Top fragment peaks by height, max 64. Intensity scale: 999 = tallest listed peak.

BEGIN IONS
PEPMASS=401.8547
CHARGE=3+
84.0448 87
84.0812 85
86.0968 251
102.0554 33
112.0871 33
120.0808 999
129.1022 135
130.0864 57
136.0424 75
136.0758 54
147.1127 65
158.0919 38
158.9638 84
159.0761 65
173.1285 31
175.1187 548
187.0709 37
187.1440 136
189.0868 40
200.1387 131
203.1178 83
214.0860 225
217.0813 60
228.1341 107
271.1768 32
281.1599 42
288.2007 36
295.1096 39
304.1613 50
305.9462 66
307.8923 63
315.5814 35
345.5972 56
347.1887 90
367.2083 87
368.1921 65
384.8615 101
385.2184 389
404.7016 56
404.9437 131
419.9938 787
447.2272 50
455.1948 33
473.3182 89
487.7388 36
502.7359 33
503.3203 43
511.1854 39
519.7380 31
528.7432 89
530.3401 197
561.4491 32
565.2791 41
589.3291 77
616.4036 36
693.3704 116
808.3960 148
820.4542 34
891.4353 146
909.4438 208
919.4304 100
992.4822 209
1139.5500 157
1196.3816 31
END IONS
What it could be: {"FM(ox)TDM(diox)GGLRK": "90%"}
Modifications: oxidation on M2 and dioxidation on M5; Precursor mass error: -0.1 ppm; Backbone bonds with an ion: 7 of 9; Neutral mass: 1202.542 Da; Residues the ladder does not order: G7-R9
Annotation: 84.0812 [imm. K-17] | 86.0968 [imm. L/I] | 112.0871 [imm. R-17] | 120.0808 [imm. F] | 129.1022 [y1-18] | 130.0864 [y1-17] | 147.1127 [y1] | 200.1387 [y3-17^2] | 228.1341 [internal GGL] | 295.1096 [b2] | 347.1887 [y6^2] | 404.7016 [y7^2] | 473.3182 [y4] | 511.1854 [b4] | 519.7380 [y9-18^2] | 528.7432 [y9^2] | 530.3401 [y5] | 693.3704 [y6] | 808.3960 [y7] | 891.4353 [y8-18] | 909.4438 [y8] | 992.4822 [y9-64]

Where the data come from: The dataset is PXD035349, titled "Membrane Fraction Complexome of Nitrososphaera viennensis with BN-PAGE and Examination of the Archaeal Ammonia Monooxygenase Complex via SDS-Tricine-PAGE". The sample under study is from Nitrososphaera viennensis EN76. Recorded for this sample: strain: EN76; material: membrane fraction; medium: freshwater medium with ammonium chloride and pyruvate; setting: continuous bioreactor culture; extract: n-dodecyl-beta-D-maltoside solubilised membrane proteins, gel bands. Protease for the digest: trypsin. The data come from Q Exactive HF. Fragment m/z values are singly charged equivalents where a charge could be assigned, and as recorded otherwise.